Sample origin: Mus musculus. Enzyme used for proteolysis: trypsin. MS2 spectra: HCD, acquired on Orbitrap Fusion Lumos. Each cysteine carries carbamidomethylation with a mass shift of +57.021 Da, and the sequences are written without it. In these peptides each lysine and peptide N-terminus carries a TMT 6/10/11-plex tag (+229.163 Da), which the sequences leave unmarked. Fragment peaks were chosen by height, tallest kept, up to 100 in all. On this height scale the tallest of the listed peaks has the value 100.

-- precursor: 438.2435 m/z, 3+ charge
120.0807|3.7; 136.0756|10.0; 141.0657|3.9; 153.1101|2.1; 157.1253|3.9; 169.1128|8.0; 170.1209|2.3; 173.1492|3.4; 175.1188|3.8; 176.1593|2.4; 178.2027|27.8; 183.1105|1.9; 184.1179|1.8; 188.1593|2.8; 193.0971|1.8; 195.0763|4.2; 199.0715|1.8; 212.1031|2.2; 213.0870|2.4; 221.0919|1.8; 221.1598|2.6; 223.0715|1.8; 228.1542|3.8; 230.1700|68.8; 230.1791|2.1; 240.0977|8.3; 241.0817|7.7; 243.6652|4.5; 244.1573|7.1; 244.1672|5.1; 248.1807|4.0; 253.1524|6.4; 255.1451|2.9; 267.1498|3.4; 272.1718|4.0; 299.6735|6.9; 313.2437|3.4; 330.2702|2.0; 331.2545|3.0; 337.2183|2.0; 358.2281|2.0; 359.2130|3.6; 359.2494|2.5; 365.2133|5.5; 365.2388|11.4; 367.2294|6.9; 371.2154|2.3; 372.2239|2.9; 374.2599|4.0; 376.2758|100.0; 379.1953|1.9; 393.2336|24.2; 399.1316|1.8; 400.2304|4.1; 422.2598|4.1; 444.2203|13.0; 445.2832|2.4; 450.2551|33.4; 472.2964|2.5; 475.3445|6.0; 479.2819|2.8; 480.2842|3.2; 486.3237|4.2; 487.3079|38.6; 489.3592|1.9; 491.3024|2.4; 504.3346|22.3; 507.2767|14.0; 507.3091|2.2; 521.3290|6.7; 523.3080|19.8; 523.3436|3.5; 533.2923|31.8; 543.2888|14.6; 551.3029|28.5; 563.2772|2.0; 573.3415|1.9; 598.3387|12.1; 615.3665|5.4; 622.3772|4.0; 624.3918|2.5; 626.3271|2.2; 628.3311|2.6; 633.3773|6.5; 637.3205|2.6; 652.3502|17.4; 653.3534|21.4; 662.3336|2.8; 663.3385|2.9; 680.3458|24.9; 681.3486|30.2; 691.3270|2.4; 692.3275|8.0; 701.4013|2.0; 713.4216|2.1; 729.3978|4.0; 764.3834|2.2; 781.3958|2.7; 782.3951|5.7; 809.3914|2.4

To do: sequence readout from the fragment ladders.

Precursor: m/z 438.2435; charge: 3+; neutral mass: 1311.709 Da.

Reading the y ions from the C-terminus, with water plus a proton (19.018) as the start:
y1 376.2758: +357.2580 = K(+229.16)
y2 504.3346: +128.0588 = Q
y3 633.3773: +129.0427 = E
From the last y ion up to MH+: 679.34 = a gap of unknown composition

b series read N-terminus first; origin at a proton (1.007):
b1 393.2336: +392.2263 = Y with the terminal +229.16
b2 450.2551: +57.0215 = G
b3 551.3029: +101.0478 = T
b4 680.3458: +129.0429 = E
b5 809.3914: +129.0456 = E
Last b -> MH+ - H2O (whole peptide): 485.31 = perhaps K(+229.16) + Q (order unknown)

Assigned peptide YGTEEQK, theoretical mass 1311.708 Da.

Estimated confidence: 0.98
Peak annotations: 136.0756 = imm(Y), 230.1700 = cleaved tag, 244.1573 = y2-NH3++, 359.2494 = y1-NH3, 365.2388 = a1, 376.2758 = y1, 393.2336 = b1, 422.2598 = a2, 450.2551 = b2, 486.3237 = y2-H2O, 487.3079 = y2-NH3, 504.3346 = y2, 523.3080 = a3, 533.2923 = b3-H2O, 551.3029 = b3, 615.3665 = y3-H2O, 633.3773 = y3, 652.3502 = a4, 662.3336 = b4-H2O, 680.3458 = b4, 781.3958 = a5, 809.3914 = b5